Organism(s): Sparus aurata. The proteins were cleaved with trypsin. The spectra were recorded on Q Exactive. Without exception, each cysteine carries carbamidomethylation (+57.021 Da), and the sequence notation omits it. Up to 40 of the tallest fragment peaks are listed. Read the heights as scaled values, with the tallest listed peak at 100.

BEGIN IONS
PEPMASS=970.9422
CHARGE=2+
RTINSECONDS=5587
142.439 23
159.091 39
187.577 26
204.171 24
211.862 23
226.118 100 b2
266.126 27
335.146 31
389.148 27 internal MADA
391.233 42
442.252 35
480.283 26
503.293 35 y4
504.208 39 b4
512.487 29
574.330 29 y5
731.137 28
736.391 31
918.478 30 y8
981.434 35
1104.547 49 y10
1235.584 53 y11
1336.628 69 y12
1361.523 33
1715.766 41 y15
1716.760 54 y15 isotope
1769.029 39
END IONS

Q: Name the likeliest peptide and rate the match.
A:
1) PQYDTTMADACIALSQR (0.99)

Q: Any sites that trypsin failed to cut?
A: Missed cleavages: none.